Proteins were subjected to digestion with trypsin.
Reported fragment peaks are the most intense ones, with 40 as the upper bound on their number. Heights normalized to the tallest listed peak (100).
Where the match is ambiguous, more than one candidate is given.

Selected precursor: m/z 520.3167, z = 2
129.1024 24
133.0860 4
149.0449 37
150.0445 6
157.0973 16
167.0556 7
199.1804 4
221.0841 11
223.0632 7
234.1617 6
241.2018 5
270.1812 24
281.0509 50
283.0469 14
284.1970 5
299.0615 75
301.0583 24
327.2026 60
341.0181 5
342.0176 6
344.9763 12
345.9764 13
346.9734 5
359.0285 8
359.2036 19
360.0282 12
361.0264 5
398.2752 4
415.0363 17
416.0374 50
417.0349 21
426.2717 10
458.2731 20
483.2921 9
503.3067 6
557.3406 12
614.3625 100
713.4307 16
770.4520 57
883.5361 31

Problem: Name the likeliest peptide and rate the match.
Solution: [Carbamyl]-ILGVGVVPSR (highly likely)

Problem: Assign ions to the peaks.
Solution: 129.1024 [a1] | 157.0973 [b1] | 270.1812 [b2] | 327.2026 [b3] | 359.2036 [y3] | 398.2752 [a4] | 426.2717 [b4] | 458.2731 [y4] | 483.2921 [b5] | 557.3406 [y5] | 614.3625 [y6] | 713.4307 [y7] | 770.4520 [y8] | 883.5361 [y9]

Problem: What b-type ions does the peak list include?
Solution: b1, b2, b3, b4 and b5.

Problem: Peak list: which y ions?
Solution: y3, y4, y5, y6, y7, y8 and y9.

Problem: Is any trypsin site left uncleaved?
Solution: Zero missed sites.

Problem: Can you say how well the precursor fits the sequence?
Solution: Taking 520.3166 as the calculated m/z, the error equals +0.3 ppm.